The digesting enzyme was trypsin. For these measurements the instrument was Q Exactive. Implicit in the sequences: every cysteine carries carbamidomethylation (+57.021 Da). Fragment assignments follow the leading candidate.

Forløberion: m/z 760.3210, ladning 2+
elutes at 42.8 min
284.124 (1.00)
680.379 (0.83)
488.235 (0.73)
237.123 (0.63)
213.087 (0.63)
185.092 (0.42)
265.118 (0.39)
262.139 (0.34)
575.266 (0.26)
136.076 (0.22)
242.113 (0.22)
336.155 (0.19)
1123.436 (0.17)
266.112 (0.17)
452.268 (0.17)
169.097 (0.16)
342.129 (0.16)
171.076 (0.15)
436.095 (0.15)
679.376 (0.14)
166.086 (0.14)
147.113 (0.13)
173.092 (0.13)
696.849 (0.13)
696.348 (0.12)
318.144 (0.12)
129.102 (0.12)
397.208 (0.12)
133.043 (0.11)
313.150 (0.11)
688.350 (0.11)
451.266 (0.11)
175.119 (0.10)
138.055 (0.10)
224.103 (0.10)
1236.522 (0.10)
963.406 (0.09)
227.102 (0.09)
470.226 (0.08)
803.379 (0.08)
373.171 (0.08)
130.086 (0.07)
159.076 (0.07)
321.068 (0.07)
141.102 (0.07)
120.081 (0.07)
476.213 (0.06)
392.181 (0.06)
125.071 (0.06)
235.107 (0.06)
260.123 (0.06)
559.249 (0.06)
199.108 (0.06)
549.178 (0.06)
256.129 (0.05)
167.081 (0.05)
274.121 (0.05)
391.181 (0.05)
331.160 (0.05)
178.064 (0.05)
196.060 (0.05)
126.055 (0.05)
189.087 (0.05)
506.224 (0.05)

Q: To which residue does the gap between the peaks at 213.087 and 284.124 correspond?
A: The separation is 71.037, consistent with alanine (A) at residue mass 71.037.

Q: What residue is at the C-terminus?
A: Lysine (K)

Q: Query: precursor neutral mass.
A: 1518.627 Da, from (m/z − 1.00728) × 2.

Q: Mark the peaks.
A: y(1) (147.113), y(2) (262.139), y(3) (391.181), y(4) (488.235), y(5) (575.266), y(6) (688.350), y(7) (803.379), y(8) (963.406), y(9) (1123.436), y(10) (1236.522), b(2) (213.087), b(3) (284.124), b(4) (397.208), y(1)-H2O (129.102), y(1)-NH3 (130.086), y(3)-H2O (373.171), y(4)-H2O (470.226), b(3)-H2O (266.112), a(2) (185.092), a(3) (256.129), internal PA-CO (141.102), internal PA (169.097), internal PE-CO (199.108), internal PE (227.102), internal LC (274.121), internal CC (321.068), internal PED (342.129), internal CCD (436.095), internal LCCD (549.178), immonium C(cam) (133.043)

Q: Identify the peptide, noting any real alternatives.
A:
#1 DPALCCDLSPEDK, 0.99

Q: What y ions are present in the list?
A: y1, y2, y3, y4, y5, y6, y7, y8, y9 and y10.